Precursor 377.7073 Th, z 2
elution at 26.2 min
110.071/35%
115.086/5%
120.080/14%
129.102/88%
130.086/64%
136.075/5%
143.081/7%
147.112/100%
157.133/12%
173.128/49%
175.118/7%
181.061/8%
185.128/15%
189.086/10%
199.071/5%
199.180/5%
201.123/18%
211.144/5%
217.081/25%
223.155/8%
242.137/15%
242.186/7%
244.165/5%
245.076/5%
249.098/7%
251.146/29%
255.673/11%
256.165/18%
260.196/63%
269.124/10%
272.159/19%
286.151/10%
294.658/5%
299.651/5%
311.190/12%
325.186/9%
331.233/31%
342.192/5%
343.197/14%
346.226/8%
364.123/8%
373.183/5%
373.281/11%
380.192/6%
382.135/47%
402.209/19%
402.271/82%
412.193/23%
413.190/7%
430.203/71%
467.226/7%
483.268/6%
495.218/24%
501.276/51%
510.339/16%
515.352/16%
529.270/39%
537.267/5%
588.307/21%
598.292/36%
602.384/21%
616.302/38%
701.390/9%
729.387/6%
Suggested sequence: VPGAGEPK
Confidence in the match: 95%
Modified residues: none; Elemental formula: C33H55N9O11; From protein: Cathepsin F (CTSF, Q9UBX1); Residues: 131-138; Protein's organism: Homo sapiens
Fragment annotation: 147.112 -> y1; 129.102 -> y1-H2O; 130.086 -> y1-NH3; 501.276 -> y5; 325.186 -> b4; 244.165 -> y2
Another precursor seems to contribute: ERSGVSLAALK, 3+, precursor 377.55. Ions: 260.196 -> y2; 286.151 -> b2; 331.233 -> y3; 373.183 -> b3; 402.271 -> y4; 430.203 -> b4; 515.352 -> y5; 529.270 -> b5; 602.384 -> y6; 616.302 -> b6; 729.387 -> b7

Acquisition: Taxonomy: Homo sapiens. The sample: strain: A549; material: cell lysate immunoprecipitate; genotype: FGFR3 overexpression; extract: anti-FLAG immunoprecipitation. Digestion of the proteins employed trypsin. The mass spectrometer used was Orbitrap Exploris 480, with HCD as the fragmentation method.